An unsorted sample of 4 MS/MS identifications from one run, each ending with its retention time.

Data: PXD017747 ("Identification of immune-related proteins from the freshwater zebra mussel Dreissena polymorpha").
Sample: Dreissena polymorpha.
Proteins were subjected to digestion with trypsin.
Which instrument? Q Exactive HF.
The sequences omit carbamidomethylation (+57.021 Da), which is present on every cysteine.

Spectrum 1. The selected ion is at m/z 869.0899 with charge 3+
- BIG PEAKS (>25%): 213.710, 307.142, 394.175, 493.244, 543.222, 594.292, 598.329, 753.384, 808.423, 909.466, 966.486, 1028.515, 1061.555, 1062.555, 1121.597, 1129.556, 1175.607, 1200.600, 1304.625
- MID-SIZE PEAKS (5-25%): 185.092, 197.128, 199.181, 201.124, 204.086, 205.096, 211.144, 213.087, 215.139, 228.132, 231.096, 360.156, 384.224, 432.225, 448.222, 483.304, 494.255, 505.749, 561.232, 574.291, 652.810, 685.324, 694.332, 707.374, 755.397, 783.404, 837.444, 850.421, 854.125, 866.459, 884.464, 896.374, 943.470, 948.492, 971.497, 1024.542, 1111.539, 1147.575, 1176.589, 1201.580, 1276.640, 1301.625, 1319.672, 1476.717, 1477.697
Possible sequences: {"LNVRN[+0.9840]GQTSGFETAYGTTLTVSCK": "98%"}
Ions assigned: 307.142 y2, 394.175 y3, 493.244 y4, 594.292 y5, 707.374 y6, 808.423 y7, 909.466 y8, 966.486 y9, 1129.556 y10, 1200.600 y11, 1301.625 y12, 228.132 b2, 483.304 b4, 598.329 b5, 783.404 b7, 884.464 b8, 971.497 b9, 1028.515 b10, 1304.625 b12, 652.810 b12(2+), 1476.717 b14, 948.492 y9-18, 1111.539 y10-18, 866.459 b8-18, 505.749 b10-18(2+), 694.332 b13-18(2+), 197.128 int(TL-18), 201.124 int(TV), 205.096 int(GF), 213.087 int(ET-18), 215.139 int(TL), 231.096 int(ET)
RT (min): 58.0

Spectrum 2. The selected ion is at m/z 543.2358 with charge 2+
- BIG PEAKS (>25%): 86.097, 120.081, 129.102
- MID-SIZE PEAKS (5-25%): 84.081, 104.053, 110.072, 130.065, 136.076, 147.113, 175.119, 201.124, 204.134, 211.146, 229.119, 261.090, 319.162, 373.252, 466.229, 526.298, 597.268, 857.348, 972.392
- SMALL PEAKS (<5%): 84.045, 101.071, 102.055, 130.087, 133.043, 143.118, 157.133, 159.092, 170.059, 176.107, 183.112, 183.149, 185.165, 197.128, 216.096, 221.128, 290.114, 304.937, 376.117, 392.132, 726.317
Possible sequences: {"IDMEMFN[+0.9840]GK": "99%"}
Ions assigned: 147.113 y1, 204.134 y2, 319.162 y3, 466.229 y4, 597.268 y5, 726.317 y6, 857.348 y7, 972.392 y8, 229.119 b2, 129.102 y1-18, 130.087 y1-17, 201.124 a2, 261.090 int(ME), 376.117 int(DME), 392.132 int(MEM), 84.045 imm(E-18), 84.081 imm(K-17), 86.097 imm(L/I), 102.055 imm(E), 104.053 imm(M), 120.081 imm(F)
RT (min): 63.4

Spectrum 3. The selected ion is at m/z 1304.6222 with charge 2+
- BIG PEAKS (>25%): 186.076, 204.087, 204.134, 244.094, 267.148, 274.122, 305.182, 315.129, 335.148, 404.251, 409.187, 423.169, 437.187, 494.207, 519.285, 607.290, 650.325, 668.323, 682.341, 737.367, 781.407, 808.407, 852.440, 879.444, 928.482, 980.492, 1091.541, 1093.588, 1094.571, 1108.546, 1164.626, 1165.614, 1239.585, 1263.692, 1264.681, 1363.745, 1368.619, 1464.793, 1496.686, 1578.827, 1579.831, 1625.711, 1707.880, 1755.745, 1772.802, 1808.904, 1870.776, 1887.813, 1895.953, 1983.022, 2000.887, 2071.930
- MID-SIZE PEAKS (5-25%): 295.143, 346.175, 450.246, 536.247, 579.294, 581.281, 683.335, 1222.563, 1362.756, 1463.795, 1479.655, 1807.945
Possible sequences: {"NSYGGFSSTQ[+0.9840]DTVVALQALSMFGAR": "90%"}
Ions assigned: 450.246 y4, 581.281 y5, 668.323 y6, 781.407 y7, 852.440 y8, 980.492 y9, 1093.588 y10, 1164.626 y11, 1263.692 y12, 1362.756 y13, 1463.795 y14, 1578.827 y15, 1707.880 y16, 1808.904 y17, 1895.953 y18, 1983.022 y19, 423.169 int(SMFG), 1464.793 y14 13C, 1579.831 y15 13C
RT (min): 88.9

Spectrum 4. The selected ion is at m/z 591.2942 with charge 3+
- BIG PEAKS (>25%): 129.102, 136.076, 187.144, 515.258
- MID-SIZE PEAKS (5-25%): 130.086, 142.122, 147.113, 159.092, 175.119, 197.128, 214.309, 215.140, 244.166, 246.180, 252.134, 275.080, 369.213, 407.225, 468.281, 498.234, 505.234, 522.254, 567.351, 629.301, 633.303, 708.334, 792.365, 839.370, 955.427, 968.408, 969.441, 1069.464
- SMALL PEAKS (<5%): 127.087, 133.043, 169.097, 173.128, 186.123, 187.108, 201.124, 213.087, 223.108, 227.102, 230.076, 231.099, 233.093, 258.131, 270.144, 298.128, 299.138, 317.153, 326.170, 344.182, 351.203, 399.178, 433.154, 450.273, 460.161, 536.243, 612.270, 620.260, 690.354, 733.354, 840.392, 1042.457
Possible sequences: {"PATVVVYSYYNPNER": "99%"}
Ions assigned: 175.119 y1, 515.258 y4, 258.131 y4(2+), 629.301 y5, 792.365 y6, 955.427 y7, 1042.457 y8, 169.097 b2, 270.144 b3, 369.213 b4, 468.281 b5, 567.351 b6, 498.234 y4-17, 612.270 y5-17, 252.134 b3-18, 351.203 b4-18, 450.273 b5-18, 173.128 int(TV-28), 201.124 int(TV), 136.076 imm(Y)
RT (min): 57.5